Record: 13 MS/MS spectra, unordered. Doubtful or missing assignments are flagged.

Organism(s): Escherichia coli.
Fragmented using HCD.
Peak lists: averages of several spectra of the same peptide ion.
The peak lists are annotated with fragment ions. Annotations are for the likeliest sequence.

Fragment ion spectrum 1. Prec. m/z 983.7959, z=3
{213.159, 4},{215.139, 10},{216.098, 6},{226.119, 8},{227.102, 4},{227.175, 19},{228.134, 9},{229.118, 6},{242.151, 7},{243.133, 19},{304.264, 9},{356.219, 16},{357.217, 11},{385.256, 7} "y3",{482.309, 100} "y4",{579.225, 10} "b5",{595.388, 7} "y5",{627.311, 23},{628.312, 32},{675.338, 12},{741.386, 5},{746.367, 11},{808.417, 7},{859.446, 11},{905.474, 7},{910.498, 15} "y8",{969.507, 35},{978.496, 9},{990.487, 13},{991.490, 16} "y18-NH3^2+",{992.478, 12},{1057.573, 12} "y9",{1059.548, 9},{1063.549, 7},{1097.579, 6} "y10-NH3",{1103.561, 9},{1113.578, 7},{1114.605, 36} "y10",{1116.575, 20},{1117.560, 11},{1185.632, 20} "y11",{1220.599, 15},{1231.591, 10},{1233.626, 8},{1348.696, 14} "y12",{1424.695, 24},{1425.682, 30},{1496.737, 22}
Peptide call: MADNFIMQSGMDLFYAGFSNNLPPLR - high, 90%
Mods: none | Source protein: 3-demethoxyubiquinol 3-hydroxylase (ubiF, P75728) | Order not shown by the fragments: M1-F5, I6-F14, S19-N21, P24-R26

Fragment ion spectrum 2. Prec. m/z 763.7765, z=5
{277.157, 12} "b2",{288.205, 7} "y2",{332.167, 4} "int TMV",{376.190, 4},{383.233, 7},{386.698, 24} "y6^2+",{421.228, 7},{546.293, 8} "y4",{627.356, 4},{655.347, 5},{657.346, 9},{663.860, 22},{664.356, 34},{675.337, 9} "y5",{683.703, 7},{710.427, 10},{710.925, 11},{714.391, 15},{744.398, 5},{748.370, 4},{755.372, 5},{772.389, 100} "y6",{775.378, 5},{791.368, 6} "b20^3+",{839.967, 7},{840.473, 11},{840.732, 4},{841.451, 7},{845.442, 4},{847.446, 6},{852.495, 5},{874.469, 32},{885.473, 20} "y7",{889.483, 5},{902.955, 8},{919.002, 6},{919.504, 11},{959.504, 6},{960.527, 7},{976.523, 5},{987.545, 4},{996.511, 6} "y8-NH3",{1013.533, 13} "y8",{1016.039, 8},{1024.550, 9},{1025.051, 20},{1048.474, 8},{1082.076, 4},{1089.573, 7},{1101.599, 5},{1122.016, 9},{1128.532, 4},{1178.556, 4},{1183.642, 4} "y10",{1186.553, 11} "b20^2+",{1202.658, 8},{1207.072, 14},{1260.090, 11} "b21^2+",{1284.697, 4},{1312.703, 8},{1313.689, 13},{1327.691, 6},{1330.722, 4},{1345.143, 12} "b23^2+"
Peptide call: LYSADWDRPWGDEKPHSTMVFIGIQLPEEEIR - high, 90%
Mods: none | Source protein: Zinc chaperone YjiA (yjiA, P24203) | Order not shown by the fragments: L1-Y2, S3-V20, I31-R32

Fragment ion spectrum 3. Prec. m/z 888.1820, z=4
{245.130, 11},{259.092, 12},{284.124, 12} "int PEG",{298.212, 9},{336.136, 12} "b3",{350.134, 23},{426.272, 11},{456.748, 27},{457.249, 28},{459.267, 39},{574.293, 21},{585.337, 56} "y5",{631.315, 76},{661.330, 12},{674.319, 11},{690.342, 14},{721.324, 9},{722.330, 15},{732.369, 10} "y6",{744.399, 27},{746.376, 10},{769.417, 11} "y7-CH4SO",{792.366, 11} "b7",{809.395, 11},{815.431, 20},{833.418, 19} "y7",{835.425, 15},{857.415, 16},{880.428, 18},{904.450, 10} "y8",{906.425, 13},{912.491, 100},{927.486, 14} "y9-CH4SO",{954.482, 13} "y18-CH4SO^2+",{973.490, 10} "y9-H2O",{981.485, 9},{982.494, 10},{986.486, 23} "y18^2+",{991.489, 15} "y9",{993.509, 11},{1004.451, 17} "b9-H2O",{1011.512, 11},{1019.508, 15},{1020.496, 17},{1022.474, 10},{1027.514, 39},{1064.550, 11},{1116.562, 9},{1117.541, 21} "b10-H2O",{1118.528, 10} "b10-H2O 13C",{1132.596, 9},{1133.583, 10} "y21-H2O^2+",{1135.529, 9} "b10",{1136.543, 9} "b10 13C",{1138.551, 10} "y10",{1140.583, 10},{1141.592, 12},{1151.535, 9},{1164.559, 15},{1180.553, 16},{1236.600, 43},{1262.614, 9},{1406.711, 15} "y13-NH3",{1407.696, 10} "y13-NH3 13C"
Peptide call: MGFIEDVETIMAQIPEGHQTALFSATM[Oxidation]PEAIR - high, 90%
Mods: oxidation on M27 | Source protein: ATP-dependent RNA helicase DeaD (deaD, P0A9P6) | Order not shown by the fragments: M1-F3, I4-V7, E8-I10, M11-I14, P15-L22, P28-R32

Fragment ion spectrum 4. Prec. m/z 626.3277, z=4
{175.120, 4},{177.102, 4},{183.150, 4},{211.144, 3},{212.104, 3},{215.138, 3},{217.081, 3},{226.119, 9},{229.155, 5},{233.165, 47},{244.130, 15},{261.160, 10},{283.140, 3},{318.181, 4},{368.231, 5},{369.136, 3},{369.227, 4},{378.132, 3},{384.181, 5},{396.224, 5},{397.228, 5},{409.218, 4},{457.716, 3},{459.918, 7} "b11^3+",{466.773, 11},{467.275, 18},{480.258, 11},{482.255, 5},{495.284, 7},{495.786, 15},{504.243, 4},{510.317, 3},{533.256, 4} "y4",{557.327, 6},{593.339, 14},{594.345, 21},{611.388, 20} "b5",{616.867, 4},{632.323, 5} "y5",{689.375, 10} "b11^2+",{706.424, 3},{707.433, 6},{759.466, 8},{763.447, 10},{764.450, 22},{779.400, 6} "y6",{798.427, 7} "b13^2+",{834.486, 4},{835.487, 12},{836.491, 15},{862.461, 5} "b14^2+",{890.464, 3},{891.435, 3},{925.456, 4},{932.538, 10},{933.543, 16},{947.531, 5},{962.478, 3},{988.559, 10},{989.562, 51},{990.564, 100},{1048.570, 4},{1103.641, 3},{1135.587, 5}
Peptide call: LRLLDPNRFHDFAQFVEEQK - high, 90%
Mods: none | Source protein: RNA polymerase-associated protein RapA (rapA, P60240) | Order not shown by the fragments: L1-D5, P6-D11, F12-A13, E17-K20

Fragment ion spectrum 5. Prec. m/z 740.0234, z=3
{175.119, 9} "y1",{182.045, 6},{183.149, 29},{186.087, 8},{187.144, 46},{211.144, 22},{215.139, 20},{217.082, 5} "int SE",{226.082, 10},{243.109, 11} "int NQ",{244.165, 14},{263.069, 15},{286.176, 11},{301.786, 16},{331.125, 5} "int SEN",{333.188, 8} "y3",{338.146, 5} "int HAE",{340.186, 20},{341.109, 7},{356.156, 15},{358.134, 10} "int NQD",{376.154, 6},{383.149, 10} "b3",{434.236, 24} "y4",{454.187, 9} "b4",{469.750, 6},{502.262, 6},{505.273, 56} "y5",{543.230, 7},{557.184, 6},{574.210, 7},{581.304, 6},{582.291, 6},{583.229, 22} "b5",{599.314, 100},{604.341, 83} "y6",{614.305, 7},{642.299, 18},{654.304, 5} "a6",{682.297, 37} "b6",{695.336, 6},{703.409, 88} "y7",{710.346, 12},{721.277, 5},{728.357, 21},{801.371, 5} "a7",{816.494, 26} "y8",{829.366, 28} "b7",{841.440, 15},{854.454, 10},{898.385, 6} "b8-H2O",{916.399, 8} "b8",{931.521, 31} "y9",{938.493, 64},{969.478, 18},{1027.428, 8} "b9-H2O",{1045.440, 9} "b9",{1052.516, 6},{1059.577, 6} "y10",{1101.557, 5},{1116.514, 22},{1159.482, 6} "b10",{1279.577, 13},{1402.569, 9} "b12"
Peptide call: MNHAEVFSENQDIVVATTGR - very high, 99%
Mods: none | Source protein: ATP-dependent RNA helicase SrmB (srmB, P21507) | Order not shown by the fragments: M1-H3, T18-G19

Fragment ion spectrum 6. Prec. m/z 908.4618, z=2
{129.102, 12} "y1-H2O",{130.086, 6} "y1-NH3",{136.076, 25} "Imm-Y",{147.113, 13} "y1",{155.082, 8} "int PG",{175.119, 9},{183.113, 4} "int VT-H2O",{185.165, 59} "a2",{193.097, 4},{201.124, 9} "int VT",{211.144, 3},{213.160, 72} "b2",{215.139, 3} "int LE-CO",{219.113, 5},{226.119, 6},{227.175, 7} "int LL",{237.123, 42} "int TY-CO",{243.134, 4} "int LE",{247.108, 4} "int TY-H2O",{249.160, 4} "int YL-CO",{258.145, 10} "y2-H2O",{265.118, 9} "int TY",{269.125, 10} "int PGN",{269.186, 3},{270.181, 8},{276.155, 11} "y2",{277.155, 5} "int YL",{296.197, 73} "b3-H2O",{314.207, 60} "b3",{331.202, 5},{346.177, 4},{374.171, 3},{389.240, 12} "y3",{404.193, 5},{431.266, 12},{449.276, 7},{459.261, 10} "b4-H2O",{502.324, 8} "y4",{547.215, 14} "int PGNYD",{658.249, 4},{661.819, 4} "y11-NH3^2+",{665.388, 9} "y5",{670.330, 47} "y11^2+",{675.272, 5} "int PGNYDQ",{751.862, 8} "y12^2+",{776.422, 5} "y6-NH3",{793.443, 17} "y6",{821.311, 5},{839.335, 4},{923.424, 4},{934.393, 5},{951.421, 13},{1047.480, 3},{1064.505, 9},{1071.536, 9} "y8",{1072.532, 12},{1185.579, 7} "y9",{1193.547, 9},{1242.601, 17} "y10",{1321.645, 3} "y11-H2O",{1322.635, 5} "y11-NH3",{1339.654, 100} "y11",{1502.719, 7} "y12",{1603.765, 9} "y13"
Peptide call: LVTYPGNYDQYLLEK - very high, 99%
Mods: none | Source protein: ATP-binding protein Uup (uup, P43672) | Order not shown by the fragments: L1-V2, Y8-D9

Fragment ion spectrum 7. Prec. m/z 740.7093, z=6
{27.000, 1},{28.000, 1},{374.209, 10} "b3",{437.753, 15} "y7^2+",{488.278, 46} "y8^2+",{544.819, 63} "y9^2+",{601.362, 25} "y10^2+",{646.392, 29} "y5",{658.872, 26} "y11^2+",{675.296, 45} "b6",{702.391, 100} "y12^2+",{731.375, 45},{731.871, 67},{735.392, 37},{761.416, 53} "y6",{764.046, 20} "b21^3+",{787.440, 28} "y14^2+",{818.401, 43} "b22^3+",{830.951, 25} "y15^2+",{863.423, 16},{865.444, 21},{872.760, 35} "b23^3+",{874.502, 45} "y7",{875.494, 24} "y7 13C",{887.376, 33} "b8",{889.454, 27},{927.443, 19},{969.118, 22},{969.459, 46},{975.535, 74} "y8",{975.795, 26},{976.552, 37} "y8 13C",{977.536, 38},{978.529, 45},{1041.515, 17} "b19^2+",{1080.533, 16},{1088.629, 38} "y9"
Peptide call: LPYGDEPDPITHLQTVAPHHAYYYSGISDILTLDETIKR - high, 90%
Mods: none | Source protein: Uncharacterized protein YjjI (yjjI, P37342) | Order not shown by the fragments: L1-Y3, G4-E6, P7-D8, P9-H19, H20-A21, G26-I27, E35-R39

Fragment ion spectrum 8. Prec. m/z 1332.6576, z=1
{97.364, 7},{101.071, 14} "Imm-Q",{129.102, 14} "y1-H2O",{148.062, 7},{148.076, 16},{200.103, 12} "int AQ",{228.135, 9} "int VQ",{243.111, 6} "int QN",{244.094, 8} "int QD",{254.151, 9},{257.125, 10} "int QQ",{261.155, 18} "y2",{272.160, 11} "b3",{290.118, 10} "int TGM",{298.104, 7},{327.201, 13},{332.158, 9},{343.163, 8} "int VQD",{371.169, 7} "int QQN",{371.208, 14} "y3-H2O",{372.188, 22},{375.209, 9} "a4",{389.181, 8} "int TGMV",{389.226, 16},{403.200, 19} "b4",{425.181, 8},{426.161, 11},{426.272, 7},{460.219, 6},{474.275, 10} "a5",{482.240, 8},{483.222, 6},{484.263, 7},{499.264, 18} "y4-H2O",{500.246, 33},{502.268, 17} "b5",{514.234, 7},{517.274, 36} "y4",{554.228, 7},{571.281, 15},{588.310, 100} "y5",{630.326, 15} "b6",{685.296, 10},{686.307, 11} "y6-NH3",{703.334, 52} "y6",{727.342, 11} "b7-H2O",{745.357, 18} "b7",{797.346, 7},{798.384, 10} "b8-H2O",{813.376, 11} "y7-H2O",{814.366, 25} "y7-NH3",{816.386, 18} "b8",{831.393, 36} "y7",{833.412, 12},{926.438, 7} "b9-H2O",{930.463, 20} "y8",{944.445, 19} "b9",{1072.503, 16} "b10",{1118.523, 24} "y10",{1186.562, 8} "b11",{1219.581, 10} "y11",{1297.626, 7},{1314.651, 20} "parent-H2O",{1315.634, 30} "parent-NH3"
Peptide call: LTGMVQDAQQNK - very high, 99%
Mods: none | Source protein: Glycerophosphodiester phosphodiesterase, periplasmic (glpQ, P09394) | Order not shown by the fragments: none

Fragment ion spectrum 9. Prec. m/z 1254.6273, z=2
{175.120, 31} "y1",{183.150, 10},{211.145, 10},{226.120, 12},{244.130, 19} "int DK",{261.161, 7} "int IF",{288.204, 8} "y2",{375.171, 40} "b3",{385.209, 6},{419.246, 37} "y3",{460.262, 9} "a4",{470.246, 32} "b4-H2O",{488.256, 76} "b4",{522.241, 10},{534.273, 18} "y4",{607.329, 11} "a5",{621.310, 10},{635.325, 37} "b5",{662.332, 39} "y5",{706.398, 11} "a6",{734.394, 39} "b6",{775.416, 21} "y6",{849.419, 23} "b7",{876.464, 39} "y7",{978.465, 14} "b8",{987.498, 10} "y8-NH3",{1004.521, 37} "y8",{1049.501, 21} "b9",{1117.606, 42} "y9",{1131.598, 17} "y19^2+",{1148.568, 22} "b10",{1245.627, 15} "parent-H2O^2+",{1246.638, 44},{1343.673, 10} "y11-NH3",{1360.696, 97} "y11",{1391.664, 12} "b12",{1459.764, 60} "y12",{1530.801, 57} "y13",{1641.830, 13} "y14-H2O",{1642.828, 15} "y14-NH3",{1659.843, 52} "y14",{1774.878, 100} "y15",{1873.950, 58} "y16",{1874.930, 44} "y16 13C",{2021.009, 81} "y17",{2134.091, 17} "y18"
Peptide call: MDKIFVDEAVNELQTIQDMLR - very high, 99%
Mods: none | Source protein: Ribosomal protein uL3 glutamine methyltransferase (prmB, P39199) | Order not shown by the fragments: M1-D2, N11-E12

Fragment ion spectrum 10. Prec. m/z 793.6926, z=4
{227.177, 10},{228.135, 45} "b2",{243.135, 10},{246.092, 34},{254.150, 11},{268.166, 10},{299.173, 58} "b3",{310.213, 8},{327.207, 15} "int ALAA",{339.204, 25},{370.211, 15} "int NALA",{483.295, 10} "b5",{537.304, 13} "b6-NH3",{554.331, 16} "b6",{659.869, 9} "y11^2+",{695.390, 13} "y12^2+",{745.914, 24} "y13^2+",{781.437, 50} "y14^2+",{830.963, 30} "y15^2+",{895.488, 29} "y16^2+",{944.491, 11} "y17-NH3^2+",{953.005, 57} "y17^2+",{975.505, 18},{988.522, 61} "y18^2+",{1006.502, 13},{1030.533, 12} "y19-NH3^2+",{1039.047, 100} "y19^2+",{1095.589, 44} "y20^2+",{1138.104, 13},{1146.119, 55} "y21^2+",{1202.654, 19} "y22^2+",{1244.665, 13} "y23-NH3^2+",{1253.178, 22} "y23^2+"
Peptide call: LNALAAITLTLTADEVATALAQHAEQRPLR - very high, 99%
Mods: none | Source protein: Nuclease SbcCD subunit C (sbcC, P13458) | Order not shown by the fragments: L1-N2, L4-A5, L20-R30

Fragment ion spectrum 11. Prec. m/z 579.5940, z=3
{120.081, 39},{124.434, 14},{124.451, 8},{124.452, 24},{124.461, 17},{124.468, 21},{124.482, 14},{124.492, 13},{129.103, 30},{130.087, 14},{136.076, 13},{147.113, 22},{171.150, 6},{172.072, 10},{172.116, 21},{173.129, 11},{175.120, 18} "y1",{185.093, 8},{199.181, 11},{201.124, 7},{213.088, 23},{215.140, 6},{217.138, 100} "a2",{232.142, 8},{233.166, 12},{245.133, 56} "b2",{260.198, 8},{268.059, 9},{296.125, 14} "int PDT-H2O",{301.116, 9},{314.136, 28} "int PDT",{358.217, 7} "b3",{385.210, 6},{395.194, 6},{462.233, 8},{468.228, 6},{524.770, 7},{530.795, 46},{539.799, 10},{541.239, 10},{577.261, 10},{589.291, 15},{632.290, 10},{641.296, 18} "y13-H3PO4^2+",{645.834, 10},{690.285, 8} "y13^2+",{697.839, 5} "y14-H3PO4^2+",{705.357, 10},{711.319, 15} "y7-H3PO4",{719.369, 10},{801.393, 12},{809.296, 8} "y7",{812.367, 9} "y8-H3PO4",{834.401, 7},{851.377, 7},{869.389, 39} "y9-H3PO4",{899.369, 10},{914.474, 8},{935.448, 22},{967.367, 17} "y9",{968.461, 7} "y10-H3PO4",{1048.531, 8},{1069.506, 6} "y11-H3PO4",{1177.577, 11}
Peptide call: MLLPDTVGTGGDS[Phospho]HTR - moderate, 75%; else MLLPDTVGTGGDSHT[Phospho]R - very low, 20%
The fragments leave the site open.
Source protein: Aconitate hydratase B (acnB, P36683)

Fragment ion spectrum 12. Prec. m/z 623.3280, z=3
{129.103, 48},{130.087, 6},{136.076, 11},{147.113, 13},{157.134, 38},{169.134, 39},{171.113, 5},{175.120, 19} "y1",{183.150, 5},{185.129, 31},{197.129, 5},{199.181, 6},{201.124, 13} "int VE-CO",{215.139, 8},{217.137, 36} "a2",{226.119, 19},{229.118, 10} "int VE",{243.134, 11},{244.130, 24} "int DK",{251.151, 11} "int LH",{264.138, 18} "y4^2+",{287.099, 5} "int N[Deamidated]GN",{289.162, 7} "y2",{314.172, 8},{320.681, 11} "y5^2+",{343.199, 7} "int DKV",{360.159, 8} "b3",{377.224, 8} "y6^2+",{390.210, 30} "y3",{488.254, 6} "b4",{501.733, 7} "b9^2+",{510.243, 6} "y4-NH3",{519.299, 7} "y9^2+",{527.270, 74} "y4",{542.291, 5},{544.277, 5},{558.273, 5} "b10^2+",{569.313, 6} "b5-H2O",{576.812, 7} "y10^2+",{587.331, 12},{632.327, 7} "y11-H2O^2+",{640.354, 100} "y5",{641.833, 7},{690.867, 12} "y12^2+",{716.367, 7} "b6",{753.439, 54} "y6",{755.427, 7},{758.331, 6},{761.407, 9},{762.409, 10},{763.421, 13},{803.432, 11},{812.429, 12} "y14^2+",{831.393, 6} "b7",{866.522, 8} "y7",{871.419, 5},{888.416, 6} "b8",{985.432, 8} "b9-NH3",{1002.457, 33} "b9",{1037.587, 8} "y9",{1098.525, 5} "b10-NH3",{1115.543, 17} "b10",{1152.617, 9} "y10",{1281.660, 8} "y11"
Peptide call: LMDKVEN[Deamidated]GNIILHTNR - very high, 99%
Mods: deamidation on N7 | Source protein: Thioredoxin reductase (trxB, P0A9P4) | Order not shown by the fragments: L1-M2

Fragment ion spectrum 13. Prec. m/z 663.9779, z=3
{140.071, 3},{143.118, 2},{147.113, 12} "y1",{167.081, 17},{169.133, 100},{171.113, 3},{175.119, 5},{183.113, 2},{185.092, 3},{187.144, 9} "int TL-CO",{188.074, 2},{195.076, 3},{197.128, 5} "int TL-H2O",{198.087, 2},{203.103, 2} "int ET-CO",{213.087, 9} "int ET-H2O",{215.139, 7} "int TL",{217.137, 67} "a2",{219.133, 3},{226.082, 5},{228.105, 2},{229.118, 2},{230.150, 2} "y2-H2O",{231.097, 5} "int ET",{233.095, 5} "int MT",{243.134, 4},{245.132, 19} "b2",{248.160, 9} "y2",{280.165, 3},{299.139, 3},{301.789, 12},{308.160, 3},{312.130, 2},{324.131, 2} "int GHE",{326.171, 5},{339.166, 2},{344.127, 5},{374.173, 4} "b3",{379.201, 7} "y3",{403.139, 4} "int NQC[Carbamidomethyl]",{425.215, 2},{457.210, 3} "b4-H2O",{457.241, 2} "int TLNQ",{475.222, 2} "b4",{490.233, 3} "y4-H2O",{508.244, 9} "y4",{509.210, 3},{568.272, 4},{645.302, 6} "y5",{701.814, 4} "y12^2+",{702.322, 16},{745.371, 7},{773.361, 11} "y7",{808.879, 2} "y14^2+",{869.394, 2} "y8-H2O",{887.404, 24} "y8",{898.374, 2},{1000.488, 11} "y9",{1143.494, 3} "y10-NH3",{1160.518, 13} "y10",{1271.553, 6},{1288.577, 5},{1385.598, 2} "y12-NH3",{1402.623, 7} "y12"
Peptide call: LMETLNQC[Carbamidomethyl]INAGHEMTK - very high, 99%
Mods: carbamidomethylation on C8 | Source protein: Protein SopA (sopA, P62556) | Order not shown by the fragments: L1-M2, N6-Q7, A11-G12